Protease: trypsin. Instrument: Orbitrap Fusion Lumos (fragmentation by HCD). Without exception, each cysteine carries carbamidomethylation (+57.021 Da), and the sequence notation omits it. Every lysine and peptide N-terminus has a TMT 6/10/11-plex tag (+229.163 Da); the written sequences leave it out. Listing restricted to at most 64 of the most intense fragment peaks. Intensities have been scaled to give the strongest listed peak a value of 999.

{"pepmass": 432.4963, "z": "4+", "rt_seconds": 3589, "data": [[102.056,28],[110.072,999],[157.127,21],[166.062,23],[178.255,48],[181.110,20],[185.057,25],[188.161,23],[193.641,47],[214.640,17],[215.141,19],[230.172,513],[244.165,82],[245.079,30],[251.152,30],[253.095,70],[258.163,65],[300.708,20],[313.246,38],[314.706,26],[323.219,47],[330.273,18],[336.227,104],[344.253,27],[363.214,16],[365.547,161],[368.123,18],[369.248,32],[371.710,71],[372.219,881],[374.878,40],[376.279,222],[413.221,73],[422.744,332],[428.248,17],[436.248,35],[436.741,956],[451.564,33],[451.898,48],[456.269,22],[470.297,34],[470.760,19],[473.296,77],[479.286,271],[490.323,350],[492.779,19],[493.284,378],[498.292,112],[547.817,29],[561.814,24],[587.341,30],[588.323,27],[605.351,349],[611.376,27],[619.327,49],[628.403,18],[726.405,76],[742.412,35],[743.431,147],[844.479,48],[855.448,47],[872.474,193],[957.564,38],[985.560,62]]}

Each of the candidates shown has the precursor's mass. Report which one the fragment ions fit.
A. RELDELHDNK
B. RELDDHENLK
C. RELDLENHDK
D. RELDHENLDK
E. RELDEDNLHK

Best fit: A
Matched b and y ions: 21 for A, 8 for B, 12 for C, 8 for D and 11 for E.

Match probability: 99%
Ion assignments: 102.056 immonium E, 110.072 immonium H, 193.641 b1^2, 230.172 cleaved tag, 245.079 DE internal, 251.152 LH internal, 253.095 HD internal, 258.163 b2^2, 314.706 b3^2, 363.214 b4-18^2, 371.710 y4^2, 372.219 b4^2, 374.878 b7^3, 376.279 y1, 413.221 b8^3, 428.248 y5^2, 436.741 b5^2, 473.296 y2-17, 490.323 y2, 492.779 y6^2, 493.284 b6^2, 498.292 b2-17, 561.814 b7^2, 587.341 y3-18, 588.323 y3-17, 605.351 y3, 611.376 b3-17, 619.327 b8^2, 628.403 b3, 726.405 b4-17, 742.412 y4, 743.431 b4, 844.479 a5, 855.448 b5-17, 872.474 b5, 957.564 a6, 985.560 b6